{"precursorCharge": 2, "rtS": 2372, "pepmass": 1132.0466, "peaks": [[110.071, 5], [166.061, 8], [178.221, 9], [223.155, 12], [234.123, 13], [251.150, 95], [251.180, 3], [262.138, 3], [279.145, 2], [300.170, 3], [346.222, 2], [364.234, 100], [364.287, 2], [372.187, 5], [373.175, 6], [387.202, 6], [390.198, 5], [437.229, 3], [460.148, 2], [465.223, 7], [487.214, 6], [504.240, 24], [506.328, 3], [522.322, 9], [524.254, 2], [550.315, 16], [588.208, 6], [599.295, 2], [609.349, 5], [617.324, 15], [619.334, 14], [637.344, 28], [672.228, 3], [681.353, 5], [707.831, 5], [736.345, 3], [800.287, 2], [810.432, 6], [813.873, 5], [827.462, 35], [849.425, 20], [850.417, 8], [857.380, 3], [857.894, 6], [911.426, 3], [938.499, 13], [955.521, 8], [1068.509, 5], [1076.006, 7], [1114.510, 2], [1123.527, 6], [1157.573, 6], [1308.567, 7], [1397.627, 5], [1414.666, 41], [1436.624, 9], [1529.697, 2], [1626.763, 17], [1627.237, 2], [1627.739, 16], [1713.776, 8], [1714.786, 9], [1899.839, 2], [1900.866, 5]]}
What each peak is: 262.138 y2 +DK, 390.198 y3 +Q, 504.240 y4 +N, 617.324 y5 +L, 827.462 y7 +PL, 955.521 y8 +Q, 1157.573 y10 +SD, 1414.666 y12 +PC(+57.02), 707.831 y12^2, 1529.697 y13 +D, 813.873 y14^2 +P, 1713.776 y15 +S, 1899.839 y16 +W, 251.150 b2 +LH, 364.234 b3 +L, 550.315 b4 +W, 637.344 b5 +S, 849.425 b7 +PD, 1308.567 b11, 1436.624 b12 +Q, 372.187 y3-H2O, 373.175 y3-NH3, 487.214 y4-NH3, 810.432 y7-NH3, 938.499 y8-NH3, 1397.627 y12-NH3, 346.222 b3-H2O, 619.334 b5-H2O, 223.155 a2, 522.322 a4, 609.349 a5, 1123.527 precursor-NH3^2, 300.170 internal LW, 387.202 internal LWS, 437.229 internal HLW, 460.148 internal DPC(+57.02)S, 524.254 internal HLWS, 588.208 internal PC(+57.02)SDQ, 672.228 internal PDPC(+57.02)SD, 681.353 internal PLLNQD, 110.071 H immonium, 850.417 b7 13C, 1714.786 y15 13C
Suggested sequence: LHLWSPDPC(+57.02)SDQPLLNQDK [secure, 99%]
Modifications: carbamidomethylation on C9; Elemental formula: C99H151N27O32S; Calculated mass: 2262.0739 Da; Intensity explained: 83%; Backbone bonds with an ion: 13 of 18; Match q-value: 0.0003; Precursor neutral mass: 2262.079 Da; Stretches of unproven order: L1-H2, P8-C9, S10-D11, P13-L14, D18-K19

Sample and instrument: Sample conditions: run type: standard; material: synthetic tryptic peptide pool. Peptides were fragmented with HCD and the spectra were recorded on Orbitrap Fusion ETD. The sample consists of synthetic peptides.